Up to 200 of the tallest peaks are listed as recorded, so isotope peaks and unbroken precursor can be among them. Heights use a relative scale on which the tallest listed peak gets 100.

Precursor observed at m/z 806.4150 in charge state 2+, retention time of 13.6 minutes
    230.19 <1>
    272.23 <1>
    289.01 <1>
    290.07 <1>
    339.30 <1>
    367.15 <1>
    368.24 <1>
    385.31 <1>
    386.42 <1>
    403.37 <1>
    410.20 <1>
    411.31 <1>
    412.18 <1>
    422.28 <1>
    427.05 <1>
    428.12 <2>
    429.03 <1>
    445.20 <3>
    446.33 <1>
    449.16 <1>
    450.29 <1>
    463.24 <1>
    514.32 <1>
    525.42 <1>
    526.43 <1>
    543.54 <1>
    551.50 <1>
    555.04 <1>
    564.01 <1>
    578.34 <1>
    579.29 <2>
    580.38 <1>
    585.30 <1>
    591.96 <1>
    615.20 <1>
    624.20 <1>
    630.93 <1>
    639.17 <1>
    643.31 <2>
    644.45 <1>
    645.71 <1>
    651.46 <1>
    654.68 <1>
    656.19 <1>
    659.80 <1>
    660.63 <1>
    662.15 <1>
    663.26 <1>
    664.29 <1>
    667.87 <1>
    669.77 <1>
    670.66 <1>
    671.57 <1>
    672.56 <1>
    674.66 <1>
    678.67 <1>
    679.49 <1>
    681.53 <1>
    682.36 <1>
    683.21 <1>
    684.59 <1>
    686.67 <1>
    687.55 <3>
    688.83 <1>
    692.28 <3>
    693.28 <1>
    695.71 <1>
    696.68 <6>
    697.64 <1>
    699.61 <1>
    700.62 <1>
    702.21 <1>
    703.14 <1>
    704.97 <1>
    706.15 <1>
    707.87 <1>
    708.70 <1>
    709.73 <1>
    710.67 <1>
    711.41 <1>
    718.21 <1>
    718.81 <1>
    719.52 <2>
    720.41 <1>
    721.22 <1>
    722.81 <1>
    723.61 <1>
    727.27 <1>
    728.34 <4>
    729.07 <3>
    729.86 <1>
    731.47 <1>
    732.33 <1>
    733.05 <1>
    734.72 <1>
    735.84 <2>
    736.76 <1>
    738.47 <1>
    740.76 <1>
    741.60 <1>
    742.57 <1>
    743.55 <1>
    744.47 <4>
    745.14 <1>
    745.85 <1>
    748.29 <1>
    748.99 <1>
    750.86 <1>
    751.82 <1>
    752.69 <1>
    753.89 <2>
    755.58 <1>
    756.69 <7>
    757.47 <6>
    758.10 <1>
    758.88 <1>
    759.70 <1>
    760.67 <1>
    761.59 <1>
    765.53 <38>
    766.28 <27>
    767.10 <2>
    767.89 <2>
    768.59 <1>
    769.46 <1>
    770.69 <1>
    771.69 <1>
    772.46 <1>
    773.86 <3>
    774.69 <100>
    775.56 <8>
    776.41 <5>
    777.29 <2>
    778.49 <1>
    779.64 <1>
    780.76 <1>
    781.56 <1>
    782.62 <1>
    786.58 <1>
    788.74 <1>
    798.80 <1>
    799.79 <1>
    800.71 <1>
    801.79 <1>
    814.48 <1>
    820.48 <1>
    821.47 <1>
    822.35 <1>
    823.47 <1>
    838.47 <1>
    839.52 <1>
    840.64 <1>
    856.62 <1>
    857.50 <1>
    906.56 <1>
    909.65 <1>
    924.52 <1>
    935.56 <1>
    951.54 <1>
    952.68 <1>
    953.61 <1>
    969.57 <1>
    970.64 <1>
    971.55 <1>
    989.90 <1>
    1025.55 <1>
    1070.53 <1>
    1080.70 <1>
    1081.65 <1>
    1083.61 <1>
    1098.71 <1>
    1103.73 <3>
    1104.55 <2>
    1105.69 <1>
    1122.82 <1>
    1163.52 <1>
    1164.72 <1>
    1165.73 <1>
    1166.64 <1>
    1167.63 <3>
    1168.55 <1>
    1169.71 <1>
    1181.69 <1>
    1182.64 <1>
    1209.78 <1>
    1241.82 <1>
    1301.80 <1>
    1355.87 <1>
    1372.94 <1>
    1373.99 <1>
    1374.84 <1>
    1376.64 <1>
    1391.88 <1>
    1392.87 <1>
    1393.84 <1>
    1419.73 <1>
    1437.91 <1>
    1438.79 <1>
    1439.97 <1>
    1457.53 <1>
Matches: {"(tmt)-HM(ox)EIPAQDRNR": "90%"}
Modifications: a TMT 6/10/11-plex tag on the N-terminus and oxidation on M2 | Formula: C63[13C]4H111N22[15N]O21S | Theoretical neutral mass: 1610.8150 Da | Error: +0.3 ppm | Share of listed intensity explained: 5% | From protein: GS catalytic domain-containing protein (PECAL_1P07940, A0A8J2S3P4) | Protein positions: 456-466 | Organism: Pelagomonas calceolata | Order taken from the database: H1-D8, R9-N10
Annotation:
445.20: y3 +RNR
1167.63: b8
719.52: b10^2 +RN
728.34: a4
446.33: y3 13C
1168.55: b8 13C

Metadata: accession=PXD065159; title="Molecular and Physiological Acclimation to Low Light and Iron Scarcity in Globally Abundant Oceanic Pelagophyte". Species of origin: Pelagomonas calceolata. The study examines how the marine pelagophyte Pelagomonas calceolata acclimates to combined iron and light limitation. Cultures grown at high or low light and iron replete, deplete, or iron-resupplied were sampled at day and night for TMT-labelled proteomics, pooled into five TMT 10-plex sets with internal reference channels and fractionated by high-pH chromatography. Experimental condition: strain: CCMP1756; material: cells; medium: Aquil synthetic seawater; mixed conditions: iron replete, deplete and resupply at high and low light, day and night, plus pooled reference; fraction: 9. Proteins were subjected to digestion with trypsin. Acquisition: CID on LTQ Orbitrap Velos. Fragment masses are of low resolution, good to about 0.5 m/z.